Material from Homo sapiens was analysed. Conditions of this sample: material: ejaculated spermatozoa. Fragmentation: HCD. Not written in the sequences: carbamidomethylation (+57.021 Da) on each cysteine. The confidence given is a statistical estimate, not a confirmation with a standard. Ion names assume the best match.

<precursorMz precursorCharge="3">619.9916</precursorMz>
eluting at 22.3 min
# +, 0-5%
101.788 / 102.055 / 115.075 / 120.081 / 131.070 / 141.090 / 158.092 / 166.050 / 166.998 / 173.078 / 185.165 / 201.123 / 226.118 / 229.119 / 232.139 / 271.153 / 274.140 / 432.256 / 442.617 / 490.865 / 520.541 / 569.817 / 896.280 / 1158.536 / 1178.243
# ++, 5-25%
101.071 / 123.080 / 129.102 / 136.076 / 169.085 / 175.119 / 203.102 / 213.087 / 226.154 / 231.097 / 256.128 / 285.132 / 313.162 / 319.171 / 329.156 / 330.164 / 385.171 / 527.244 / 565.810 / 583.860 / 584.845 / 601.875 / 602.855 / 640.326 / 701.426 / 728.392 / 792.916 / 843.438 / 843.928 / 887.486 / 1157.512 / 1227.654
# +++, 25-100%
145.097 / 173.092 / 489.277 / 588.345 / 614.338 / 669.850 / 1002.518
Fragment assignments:
  175.119 y1 +R
  232.139 y2 +G
  319.171 y3 +S
  432.256 y4 +L
  489.277 y5 +G
  588.345 y6 +V
  701.426 y7 +I
  887.486 y9 +GE
  1002.518 y10 +D
  565.810 y11^2 +K
  1227.654 y12 +P
  614.338 y12^2
  728.392 y14^2 +VE
  792.916 y15^2 +E
  843.438 y16^2 +T
  173.092 b2 +TA
  274.140 b3 +T
  158.092 y1-17
  669.850 y13-18^2
  256.128 b3-18
  385.171 b4-18
  145.097 a2
  201.123 internal LS
  203.102 internal TE-28
  213.087 internal TE-18
  226.154 internal PK
  229.119 internal EV
  231.097 internal TE
  330.164 internal TEV
  527.244 internal PKDGE
  640.326 internal PKDGEI
  102.055 Imm-E
Top hit: TATEVEPKDGEIVGLSGR
Chance of being right: 0.99
Modifications: none | Formula: C78H132N22O30 | Calculated monoisotopic mass: 1856.9480 Da | Mass error: +2.7 ppm | Explained intensity: 72% | Bonds covered: 14 of 17 | Source protein: Tripeptidyl-peptidase 2 (TPP2, P29144) | Residues: 78-95 | Protein's organism: Homo sapiens | Precursor neutral mass: 1856.953 Da